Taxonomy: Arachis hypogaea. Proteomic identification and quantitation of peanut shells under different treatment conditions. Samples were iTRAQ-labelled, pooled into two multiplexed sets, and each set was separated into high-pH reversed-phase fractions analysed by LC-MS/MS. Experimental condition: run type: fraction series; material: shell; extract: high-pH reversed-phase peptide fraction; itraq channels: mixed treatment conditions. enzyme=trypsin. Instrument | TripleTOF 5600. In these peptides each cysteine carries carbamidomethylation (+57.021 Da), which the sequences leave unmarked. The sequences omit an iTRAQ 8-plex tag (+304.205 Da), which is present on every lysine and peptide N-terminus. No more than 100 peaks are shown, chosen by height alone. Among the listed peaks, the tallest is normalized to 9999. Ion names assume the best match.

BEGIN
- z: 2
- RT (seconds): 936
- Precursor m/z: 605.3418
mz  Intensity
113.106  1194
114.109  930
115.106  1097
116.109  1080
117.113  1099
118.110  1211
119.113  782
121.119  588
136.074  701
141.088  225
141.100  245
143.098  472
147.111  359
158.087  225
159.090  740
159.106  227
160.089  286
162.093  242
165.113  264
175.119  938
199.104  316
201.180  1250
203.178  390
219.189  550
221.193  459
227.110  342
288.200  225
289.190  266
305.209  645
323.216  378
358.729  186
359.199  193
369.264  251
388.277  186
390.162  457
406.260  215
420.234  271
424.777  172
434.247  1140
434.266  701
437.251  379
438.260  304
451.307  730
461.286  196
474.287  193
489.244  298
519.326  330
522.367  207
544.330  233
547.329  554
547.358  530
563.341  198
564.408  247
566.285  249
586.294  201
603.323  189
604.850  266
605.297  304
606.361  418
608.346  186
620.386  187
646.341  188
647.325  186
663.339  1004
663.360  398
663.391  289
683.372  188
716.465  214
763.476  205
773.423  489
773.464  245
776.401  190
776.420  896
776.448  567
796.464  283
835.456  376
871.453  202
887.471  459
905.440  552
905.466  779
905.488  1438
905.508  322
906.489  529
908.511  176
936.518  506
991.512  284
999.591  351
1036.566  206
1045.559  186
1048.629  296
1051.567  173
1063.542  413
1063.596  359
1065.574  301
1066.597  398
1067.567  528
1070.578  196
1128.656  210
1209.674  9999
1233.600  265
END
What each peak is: 175.119 is y(1), 437.251 is y(3), 566.285 is y(4), 663.339 is y(5), 776.420 is y(6), 434.247 is b(1), 547.329 is b(2), 773.423 is b(4), 158.087 is y(1)-NH3, 406.260 is a(1), 136.074 is imm(Y), 305.209 is tag ion, 113.106 is reporter, 114.109 is reporter, 115.106 is reporter, 116.109 is reporter, 117.113 is reporter, 118.110 is reporter, 119.113 is reporter, 121.119 is reporter
Peptide matches:
1. ELPEYVR (confidence 90%)
Mods: only the fixed ones; Formula: C48[13C]7H88N13[15N]O16; Calculated mass: 1208.6708 Da; Precursor mass error: -1.4 ppm; Explained intensity: 29%; Backbone bonds with an ion: 5 of 6; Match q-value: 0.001; Protein match: Lectin (Ahy_B09g098987, A0A444XSL0); Taxon: Arachis hypogaea; Precursor neutral mass: 1208.669 Da; Order taken from the database: Y5-V6